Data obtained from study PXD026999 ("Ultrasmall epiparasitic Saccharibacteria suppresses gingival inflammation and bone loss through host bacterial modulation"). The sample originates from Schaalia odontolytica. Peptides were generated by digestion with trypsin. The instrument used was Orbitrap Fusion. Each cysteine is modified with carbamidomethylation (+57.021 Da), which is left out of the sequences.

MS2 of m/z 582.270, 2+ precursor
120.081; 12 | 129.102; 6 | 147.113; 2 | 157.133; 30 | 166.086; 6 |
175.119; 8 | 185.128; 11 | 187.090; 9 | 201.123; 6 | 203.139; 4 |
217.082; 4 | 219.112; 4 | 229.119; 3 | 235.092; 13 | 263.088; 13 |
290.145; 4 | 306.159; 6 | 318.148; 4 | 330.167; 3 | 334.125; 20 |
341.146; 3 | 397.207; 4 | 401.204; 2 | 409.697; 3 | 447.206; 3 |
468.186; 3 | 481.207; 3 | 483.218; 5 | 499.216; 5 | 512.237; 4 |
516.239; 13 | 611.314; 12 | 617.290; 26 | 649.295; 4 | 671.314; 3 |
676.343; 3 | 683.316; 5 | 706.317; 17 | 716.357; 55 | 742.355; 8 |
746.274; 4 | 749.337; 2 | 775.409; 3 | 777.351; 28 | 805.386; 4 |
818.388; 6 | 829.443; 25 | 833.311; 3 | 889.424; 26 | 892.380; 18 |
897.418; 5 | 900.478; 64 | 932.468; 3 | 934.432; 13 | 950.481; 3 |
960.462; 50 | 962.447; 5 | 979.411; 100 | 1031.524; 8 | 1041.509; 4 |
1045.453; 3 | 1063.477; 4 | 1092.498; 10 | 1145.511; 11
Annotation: [(129.102, "y1-H2O"), (147.113, "y1"), (157.133, "a2"), (185.128, "b2"), (397.207, "y3"), (481.207, "y9-H2O++"), (512.237, "y4"), (649.295, "y5"), (706.317, "y6"), (777.351, "y7"), (892.380, "y8"), (979.411, "y9"), (1092.498, "y10")]
ID: ALSDAGHDYSK (99%)
Molecular formula: C49H74N14O19 | Bond coverage: 9 of 10 | From protein: Triosephosphate isomerase (tpiA, A0A2X0VG82) | Residues: 30-40 | Observed mass: 1162.525 Da | Residues the ladder does not order: Y9-S10